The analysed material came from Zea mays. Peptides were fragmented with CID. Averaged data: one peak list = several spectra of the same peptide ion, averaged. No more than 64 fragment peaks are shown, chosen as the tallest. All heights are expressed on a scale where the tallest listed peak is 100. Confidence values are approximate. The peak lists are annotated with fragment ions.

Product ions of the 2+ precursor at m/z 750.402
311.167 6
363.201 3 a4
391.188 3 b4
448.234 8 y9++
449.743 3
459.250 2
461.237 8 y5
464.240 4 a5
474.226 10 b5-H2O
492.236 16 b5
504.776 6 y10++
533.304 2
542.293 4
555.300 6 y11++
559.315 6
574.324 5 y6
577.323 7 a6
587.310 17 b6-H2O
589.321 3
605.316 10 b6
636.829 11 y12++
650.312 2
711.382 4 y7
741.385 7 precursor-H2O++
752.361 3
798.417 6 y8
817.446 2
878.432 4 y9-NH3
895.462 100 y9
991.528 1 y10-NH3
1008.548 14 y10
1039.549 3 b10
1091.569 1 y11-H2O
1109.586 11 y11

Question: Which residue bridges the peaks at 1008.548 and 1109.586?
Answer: A gap of 101.038 fits threonine (T), residue mass 101.048.

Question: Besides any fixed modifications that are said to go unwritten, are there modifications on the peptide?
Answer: No, there is none to report.

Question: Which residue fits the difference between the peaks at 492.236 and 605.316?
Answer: With a residue mass of 113.084, leucine or isoleucine (L/I) matches the gap of 113.080.

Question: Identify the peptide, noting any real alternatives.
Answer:
  GGIYTLPSHLSGAAR (0.99)

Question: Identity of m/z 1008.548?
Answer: Identity of m/z 1008.548: y10 - the last 10 residues (LPSHLSGAAR), charge 1+.